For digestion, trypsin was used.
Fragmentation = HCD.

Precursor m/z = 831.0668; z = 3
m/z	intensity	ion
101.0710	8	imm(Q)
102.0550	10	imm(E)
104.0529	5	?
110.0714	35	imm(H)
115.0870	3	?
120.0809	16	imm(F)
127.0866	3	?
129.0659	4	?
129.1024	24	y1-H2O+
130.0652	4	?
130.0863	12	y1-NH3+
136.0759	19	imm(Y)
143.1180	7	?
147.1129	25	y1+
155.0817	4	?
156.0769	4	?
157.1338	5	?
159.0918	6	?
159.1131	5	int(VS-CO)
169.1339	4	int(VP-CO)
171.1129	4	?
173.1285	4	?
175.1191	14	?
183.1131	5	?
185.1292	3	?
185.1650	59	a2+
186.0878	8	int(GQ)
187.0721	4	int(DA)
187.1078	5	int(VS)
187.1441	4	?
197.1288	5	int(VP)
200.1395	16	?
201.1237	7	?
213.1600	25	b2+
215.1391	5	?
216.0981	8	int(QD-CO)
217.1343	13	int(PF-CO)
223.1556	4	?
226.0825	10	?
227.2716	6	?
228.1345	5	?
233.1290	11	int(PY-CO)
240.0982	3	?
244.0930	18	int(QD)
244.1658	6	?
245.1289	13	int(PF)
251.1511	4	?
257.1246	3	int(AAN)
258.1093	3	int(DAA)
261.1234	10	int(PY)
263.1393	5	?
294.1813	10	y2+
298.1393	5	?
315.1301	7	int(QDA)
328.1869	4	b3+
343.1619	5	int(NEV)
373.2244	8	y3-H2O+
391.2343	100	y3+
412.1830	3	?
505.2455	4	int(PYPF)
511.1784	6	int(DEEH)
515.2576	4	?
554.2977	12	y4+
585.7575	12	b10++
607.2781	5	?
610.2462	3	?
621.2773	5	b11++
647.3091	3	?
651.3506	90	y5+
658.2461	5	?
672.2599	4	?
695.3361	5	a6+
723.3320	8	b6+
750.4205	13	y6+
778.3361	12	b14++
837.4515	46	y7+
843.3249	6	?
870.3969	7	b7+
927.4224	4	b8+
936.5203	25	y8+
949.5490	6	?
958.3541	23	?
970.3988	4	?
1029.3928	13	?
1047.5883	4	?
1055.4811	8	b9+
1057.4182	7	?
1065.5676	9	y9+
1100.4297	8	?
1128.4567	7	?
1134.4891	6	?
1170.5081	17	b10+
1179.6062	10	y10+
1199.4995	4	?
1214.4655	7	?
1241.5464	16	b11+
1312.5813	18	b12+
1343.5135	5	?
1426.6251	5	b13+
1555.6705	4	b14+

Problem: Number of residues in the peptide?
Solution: It contains 22 residues.

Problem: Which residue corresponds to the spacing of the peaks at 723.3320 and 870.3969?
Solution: The spacing of 147.0649 matches phenylalanine (F), whose residue mass is 147.0684.

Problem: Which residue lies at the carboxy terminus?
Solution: Lysine (K)

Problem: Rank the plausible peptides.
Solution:
* IVDEEHFGQDAANEVSVPYPFK - very strong, 99%

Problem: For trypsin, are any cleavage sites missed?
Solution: Zero missed sites.